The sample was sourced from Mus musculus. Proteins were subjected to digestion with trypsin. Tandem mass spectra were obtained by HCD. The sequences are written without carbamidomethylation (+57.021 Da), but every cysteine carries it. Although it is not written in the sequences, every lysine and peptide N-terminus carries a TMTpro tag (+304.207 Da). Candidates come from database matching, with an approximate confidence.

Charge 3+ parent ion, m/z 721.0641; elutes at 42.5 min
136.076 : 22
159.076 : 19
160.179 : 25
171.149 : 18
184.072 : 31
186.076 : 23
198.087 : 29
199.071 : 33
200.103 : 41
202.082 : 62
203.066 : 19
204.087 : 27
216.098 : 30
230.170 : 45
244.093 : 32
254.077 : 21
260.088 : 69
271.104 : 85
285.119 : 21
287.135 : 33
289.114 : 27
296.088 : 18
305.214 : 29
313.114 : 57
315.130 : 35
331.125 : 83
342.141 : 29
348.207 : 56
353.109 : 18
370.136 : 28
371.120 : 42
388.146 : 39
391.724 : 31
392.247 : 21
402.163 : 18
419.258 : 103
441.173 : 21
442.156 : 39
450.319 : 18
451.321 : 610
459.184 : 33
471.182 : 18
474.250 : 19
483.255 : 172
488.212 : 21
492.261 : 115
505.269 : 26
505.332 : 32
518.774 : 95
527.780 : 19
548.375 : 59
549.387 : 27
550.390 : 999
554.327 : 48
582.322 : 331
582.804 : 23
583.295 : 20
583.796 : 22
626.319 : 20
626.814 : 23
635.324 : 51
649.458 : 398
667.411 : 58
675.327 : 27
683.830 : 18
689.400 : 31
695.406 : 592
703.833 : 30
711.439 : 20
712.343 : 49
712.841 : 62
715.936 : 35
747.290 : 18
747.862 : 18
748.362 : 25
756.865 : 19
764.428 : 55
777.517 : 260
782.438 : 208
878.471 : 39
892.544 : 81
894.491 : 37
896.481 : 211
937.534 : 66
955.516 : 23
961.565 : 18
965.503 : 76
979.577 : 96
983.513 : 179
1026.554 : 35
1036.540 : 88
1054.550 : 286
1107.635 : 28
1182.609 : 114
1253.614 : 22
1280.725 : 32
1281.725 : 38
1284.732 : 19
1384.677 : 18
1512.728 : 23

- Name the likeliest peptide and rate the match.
  NYISNSAQSN(+0.98)GAVVK [near certain, 99%]

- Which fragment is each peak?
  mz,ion
451.321,y1+
550.390,y2+
649.458,y3+
777.517,y5+
892.544,y6+
979.577,y7+
1107.635,y8+
419.258,b1+
582.322,b2+
695.406,b3+
782.438,b4+
896.481,b5+
983.513,b6+
1054.550,b7+
1182.609,b8+
1384.677,b10+
1512.728,b12+
961.565,y7-H2O+
764.428,b4-H2O+
878.471,b5-H2O+
965.503,b6-H2O+
1036.540,b7-H2O+
667.411,a3+
955.516,a6+
1026.554,a7+
159.076,internal SA
184.072,internal SN-H2O
198.087,internal QS-H2O
200.103,internal AQ
202.082,internal SN
203.066,internal SN(+0.98)
216.098,internal QS
244.093,internal N(+0.98)GA
260.088,internal SN(+0.98)G
271.104,internal SNS-H2O
287.135,internal SAQ
289.114,internal SNS
313.114,internal QSN(+0.98)-H2O
331.125,internal QSN(+0.98)
388.146,internal QSN(+0.98)G
402.163,internal AQSN(+0.98)
136.076,immonium Y
305.214,intact tag